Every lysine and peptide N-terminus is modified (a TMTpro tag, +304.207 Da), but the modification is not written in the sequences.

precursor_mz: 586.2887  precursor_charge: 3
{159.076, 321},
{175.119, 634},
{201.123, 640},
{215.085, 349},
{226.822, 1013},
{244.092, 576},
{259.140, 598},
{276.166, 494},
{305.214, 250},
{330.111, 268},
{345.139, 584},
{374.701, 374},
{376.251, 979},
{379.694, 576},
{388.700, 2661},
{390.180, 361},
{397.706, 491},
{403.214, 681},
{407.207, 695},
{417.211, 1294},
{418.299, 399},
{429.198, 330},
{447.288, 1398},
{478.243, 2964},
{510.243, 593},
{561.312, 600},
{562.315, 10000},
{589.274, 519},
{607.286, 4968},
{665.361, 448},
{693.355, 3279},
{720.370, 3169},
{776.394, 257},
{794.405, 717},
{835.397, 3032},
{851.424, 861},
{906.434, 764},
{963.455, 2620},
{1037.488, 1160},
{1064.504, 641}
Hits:
1) AADMTGADIEAMTR: 99%
Explained intensity: 81%; Backbone bonds with an ion: 13 of 13; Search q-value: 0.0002; Measured neutral mass: 1755.844 Da
Fragment matches:
{159.076, 321} TG internal,
{175.119, 634} y1,
{201.123, 640} none,
{215.085, 349} none,
{226.822, 1013} none,
{244.092, 576} GAD internal,
{259.140, 598} y2-NH3,
{276.166, 494} y2,
{305.214, 250} cleaved tag,
{330.111, 268} none,
{345.139, 584} TGAD internal,
{374.701, 374} none,
{376.251, 979} b1,
{379.694, 576} none,
{388.700, 2661} none,
{390.180, 361} y3-NH3,
{397.706, 491} none,
{403.214, 681} none,
{407.207, 695} y3,
{417.211, 1294} none,
{418.299, 399} none,
{429.198, 330} ADIE internal,
{447.288, 1398} b2,
{478.243, 2964} y4,
{510.243, 593} none,
{561.312, 600} none,
{562.315, 10000} b3,
{589.274, 519} y5-H2O,
{607.286, 4968} y5,
{665.361, 448} a4,
{693.355, 3279} b4,
{720.370, 3169} y6,
{776.394, 257} b5-H2O,
{794.405, 717} b5,
{835.397, 3032} y7,
{851.424, 861} b6,
{906.434, 764} y8,
{963.455, 2620} y9,
{1037.488, 1160} b8,
{1064.504, 641} y10

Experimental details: The peptides come from proteins digested with trypsin. The experiment used Orbitrap Fusion Lumos as its mass spectrometer.